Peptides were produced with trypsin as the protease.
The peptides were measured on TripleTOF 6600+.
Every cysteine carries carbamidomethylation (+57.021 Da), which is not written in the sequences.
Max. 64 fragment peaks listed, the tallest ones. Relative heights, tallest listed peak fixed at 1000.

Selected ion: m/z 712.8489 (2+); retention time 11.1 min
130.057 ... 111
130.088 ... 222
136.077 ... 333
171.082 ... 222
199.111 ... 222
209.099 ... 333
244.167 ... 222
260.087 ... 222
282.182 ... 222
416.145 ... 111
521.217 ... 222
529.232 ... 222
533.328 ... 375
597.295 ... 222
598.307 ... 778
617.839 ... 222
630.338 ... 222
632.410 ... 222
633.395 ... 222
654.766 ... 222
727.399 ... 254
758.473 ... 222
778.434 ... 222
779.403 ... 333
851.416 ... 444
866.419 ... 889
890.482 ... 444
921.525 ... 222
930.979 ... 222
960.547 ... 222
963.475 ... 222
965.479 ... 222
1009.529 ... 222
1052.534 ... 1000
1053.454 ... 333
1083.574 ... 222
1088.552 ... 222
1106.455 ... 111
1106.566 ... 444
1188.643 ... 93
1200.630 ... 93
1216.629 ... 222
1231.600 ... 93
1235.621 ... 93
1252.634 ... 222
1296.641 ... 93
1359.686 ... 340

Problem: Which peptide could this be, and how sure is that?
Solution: DGSLSVSYEDPKK
P(correct): 0.98
Lower-ranked matches: none close

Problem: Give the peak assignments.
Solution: y1-NH3 at 130.088; imm. Y at 136.077; b3 at 260.087; y6 at 779.403; y7 at 866.419; y8 at 965.479; y9 at 1052.534; b10 at 1053.454; y11-NH3 at 1235.621; y11 at 1252.634

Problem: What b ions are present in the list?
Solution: b3 and b10.